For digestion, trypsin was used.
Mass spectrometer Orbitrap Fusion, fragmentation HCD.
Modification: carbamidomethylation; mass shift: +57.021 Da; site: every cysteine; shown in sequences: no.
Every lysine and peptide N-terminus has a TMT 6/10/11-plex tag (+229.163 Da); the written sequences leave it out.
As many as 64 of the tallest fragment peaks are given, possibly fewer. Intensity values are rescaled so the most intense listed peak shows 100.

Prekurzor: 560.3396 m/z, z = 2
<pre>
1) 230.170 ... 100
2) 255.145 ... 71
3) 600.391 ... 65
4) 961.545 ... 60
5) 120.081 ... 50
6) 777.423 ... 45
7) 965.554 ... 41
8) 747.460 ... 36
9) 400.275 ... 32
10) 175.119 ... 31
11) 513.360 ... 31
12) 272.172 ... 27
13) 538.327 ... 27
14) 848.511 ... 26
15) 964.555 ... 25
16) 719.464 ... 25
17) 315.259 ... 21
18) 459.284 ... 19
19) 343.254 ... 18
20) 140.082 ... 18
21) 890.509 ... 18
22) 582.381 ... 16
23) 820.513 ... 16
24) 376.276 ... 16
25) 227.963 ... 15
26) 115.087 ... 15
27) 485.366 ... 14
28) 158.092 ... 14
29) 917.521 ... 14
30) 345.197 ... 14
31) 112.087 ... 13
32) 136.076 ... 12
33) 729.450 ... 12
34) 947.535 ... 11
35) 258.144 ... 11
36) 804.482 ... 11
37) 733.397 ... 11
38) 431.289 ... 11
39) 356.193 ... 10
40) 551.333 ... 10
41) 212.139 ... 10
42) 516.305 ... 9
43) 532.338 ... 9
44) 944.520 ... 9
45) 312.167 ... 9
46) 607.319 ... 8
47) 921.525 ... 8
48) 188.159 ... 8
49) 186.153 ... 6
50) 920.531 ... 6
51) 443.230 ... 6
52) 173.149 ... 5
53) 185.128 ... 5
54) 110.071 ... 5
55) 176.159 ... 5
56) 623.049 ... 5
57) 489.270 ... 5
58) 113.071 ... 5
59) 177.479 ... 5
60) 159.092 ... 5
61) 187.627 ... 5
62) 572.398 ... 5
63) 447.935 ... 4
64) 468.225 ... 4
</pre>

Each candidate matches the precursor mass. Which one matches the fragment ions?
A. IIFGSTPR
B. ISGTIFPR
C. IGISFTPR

Pick C, IGISFTPR.

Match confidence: 0.99
Assignments: {"imm(R-17)": 112.087, "imm(F)": 120.081, "y(1)-17": 158.092, "y(1)": 175.119, "tag ion": 230.170, "y(2)-17": 255.145, "int. GIS": 258.144, "y(2)": 272.172, "a(1)": 315.259, "b(1)": 343.254, "y(3)-17": 356.193, "b(2)": 400.275, "a(3)": 485.366, "b(3)": 513.360, "precursor-18^2": 551.333, "a(4)": 572.398, "b(4)-18": 582.381, "b(4)": 600.391, "y(5)": 607.319, "a(5)": 719.464, "b(5)-18": 729.450, "b(5)": 747.460, "y(7)": 777.423, "a(6)": 820.513, "b(6)": 848.511}